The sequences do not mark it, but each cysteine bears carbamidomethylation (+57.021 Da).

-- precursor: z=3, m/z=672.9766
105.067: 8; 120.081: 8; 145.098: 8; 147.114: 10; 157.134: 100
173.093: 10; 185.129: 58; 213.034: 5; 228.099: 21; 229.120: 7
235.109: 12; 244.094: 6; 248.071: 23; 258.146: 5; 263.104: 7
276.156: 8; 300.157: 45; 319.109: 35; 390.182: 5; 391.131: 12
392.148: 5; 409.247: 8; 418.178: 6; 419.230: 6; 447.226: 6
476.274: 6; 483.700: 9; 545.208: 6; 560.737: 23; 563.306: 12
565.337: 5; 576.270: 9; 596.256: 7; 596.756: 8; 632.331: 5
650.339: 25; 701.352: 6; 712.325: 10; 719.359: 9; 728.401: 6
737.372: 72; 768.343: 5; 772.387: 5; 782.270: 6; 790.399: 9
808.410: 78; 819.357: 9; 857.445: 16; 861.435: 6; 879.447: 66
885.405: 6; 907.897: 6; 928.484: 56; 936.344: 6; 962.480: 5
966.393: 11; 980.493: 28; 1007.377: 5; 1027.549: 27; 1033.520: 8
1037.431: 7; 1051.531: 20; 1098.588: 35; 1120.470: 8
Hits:
1. ALDFENEM[Oxidation]ATAASSSSLEK (0.99)
Modifications: oxidation on M8 | Formula: C83H133N21O35S | Monoisotopic mass: 2015.8994 Da | Precursor error: +4.3 ppm | Cleavages seen: 15 of 18 | Order not shown by the fragments: A1-L2, N6-E7, S16-L17
Peak identities:
| m/z | ion |
|---|---|
| 147.114 | y(1) |
| 276.156 | y(2) |
| 476.274 | y(4) |
| 563.306 | y(5) |
| 650.339 | y(6) |
| 737.372 | y(7) |
| 808.410 | y(8) |
| 879.447 | y(9) |
| 980.493 | y(10) |
| 1051.531 | y(11) |
| 185.129 | b(2) |
| 300.157 | b(3) |
| 447.226 | b(4) |
| 576.270 | b(5) |
| 819.357 | b(7) |
| 966.393 | b(8) |
| 1037.431 | b(9) |
| 258.146 | y(2)-H2O |
| 632.331 | y(6)-H2O |
| 719.359 | y(7)-H2O |
| 790.399 | y(8)-H2O |
| 861.435 | y(9)-H2O |
| 962.480 | y(10)-H2O |
| 1033.520 | y(11)-H2O |
| 712.325 | y(14)-H2O++ |
| 907.897 | y(17)-H2O++ |
| 1120.470 | b(10)-H2O |
| 157.134 | a(2) |
| 419.230 | a(4) |
| 145.098 | internal AT-CO |
| 173.093 | internal AT |
| 229.120 | internal LD |
| 235.109 | internal DF-CO |
| 244.094 | internal EN |
| 263.104 | internal DF |
| 391.131 | internal NEM[Oxidation] |
| 392.148 | internal DFE |
| 120.081 | immonium F |

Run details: Sample origin: Homo sapiens. Sample details: clinical group: histologically normal; time: adult; material: heart; extract: basic reversed-phase peptide fractionation; method: basic reversed-phase fractionation, LTQ Orbitrap Velos; fraction: 15. Fragmentation was done with HCD.